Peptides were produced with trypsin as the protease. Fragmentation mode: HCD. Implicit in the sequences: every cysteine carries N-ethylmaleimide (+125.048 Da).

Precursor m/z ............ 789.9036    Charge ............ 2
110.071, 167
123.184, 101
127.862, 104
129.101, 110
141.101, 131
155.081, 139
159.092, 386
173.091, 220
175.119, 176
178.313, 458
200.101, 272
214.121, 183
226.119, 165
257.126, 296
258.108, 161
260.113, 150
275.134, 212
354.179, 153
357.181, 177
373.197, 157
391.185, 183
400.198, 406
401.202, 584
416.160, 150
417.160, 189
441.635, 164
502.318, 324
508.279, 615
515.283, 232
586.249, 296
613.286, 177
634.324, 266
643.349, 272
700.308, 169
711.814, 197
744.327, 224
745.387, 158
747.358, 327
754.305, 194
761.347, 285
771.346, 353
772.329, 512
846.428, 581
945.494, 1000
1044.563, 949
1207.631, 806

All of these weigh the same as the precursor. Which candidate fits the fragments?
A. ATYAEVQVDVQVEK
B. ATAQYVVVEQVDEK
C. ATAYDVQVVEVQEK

Choose B, ATAQYVVVEQVDEK.

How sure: firm
Interpreted peaks: 945.494 is y8; 1044.563 is y9; 1207.631 is y10; 846.428 is y7; 747.358 is y6; 634.324 is b6; 173.091 is b2; 391.185 is y3; 357.181 is int. VEQ; 226.119 is b3-H2O; 745.387 is y13-H2O++; 354.179 is b4-H2O; 155.081 is b2-H2O